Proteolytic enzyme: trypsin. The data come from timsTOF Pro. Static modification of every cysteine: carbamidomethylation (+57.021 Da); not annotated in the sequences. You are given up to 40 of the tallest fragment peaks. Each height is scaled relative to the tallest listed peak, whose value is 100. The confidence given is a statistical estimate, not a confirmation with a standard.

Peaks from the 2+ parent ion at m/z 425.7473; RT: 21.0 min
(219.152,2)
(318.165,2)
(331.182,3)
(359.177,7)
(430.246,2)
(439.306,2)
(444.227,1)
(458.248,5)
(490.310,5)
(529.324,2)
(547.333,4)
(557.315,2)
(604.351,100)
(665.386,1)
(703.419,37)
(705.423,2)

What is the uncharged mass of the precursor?
849.480 Da, from (m/z − 1.00728) × 2.

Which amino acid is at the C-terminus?
Lysine, K.

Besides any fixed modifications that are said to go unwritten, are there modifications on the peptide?
No, there is none to report.

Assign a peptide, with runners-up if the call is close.
FVGGMIVK - 99%

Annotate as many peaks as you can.
a2 219.15; internal GGMI 359.18; y4 490.31; y5 547.33; y6 604.35; y7 703.42